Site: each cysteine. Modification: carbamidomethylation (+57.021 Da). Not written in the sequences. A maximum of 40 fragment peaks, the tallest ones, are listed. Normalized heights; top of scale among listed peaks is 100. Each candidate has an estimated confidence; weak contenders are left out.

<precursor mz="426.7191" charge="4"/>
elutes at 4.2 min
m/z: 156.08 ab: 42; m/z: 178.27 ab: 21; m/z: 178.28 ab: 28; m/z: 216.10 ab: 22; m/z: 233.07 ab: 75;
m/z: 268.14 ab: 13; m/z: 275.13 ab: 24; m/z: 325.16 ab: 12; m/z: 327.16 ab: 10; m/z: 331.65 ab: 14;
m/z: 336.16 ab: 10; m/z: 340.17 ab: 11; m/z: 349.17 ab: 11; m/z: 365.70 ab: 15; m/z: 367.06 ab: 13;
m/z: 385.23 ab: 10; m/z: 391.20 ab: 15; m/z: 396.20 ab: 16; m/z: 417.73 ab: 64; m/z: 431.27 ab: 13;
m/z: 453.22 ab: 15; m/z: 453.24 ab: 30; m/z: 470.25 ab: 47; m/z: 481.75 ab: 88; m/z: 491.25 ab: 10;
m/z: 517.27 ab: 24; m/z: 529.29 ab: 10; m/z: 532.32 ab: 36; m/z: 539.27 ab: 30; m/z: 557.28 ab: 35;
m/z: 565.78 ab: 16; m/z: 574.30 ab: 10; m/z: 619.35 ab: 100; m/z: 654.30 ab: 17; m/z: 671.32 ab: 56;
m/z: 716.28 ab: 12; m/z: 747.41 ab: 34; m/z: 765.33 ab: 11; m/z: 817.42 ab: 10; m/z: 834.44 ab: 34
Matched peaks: [(431.27, "y3"), (532.32, "y4"), (619.35, "y5"), (747.41, "y6"), (834.44, "y7"), (417.73, "y7(2+)"), (453.24, "y8(2+)"), (481.75, "y9(2+)"), (517.27, "y10(2+)"), (574.30, "y11(2+)"), (470.25, "b5"), (557.28, "b6"), (671.32, "b7"), (336.16, "b7(2+)"), (365.70, "y6-NH3(2+)"), (817.42, "y7-NH3"), (565.78, "y11-NH3(2+)"), (268.14, "b2-NH3"), (325.16, "b3-NH3"), (396.20, "b4-NH3"), (453.22, "b5-NH3"), (539.27, "b6-H2O"), (654.30, "b7-NH3"), (327.16, "b7-H2O(2+)"), (529.29, "a6"), (216.10, "int(SQ)")]
Candidate peptides: {"QRGAGSNAGASQSTQRK": "99%"}
Modifications: none; Formula: C65H114N28O26; Bonds covered: 10 of 16; Species: Homo sapiens; Residues the ladder does not order: Q1-G5, Q15-K17

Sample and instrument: The study's record names Homo sapiens and Mus musculus. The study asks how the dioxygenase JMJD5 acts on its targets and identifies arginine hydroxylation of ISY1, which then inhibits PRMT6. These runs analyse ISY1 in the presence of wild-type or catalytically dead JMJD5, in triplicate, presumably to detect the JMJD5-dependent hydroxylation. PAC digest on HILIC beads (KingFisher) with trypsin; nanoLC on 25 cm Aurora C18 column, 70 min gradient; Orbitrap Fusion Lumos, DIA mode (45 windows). Sample conditions: genotype: JMJD5 catalytically dead mutant. The proteins had been digested by trypsin. Instrument: Orbitrap Fusion Lumos, HCD.